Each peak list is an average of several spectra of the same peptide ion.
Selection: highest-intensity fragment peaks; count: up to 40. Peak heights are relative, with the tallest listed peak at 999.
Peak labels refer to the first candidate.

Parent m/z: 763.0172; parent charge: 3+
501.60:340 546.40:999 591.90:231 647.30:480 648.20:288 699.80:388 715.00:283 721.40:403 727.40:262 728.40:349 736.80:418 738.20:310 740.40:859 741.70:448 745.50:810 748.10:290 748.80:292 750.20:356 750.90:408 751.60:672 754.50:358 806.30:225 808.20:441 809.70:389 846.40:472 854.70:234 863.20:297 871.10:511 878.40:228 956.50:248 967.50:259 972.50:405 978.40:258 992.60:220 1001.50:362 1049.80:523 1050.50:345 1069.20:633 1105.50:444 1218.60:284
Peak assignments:
ion	m/z
y5	546.40
y7 +DM[Oxidation]	808.20
y10(2+) +LNF	591.90
y12(2+) +C[Carbamidomethyl]V	721.40
y14(2+) +VA	806.30
y17(2+) +FEN	1001.50
b8	846.40
b10 +C[Carbamidomethyl]V	1105.50
b11 +L	1218.60
b13(2+) +NF	740.40
y13-18(2+)	748.10
y17-18(2+)	992.60
a9	978.40
y15(2+) or b15-17(2+)	863.20
Leading candidate: GLDFENVAC[Carbamidomethyl]VLNFDM[Oxidation]PSNTK [0.90]
Modified residues: carbamidomethylation on C9 and oxidation on M15; Elemental formula: C98H151N25O34S2; Theoretical neutral mass: 2286.0297 Da; Bonds covered: 7 of 19

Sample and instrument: The sample was obtained from Schizosaccharomyces pombe. The experiment used CID for fragmentation. Fragment tolerance: 0.5 m/z.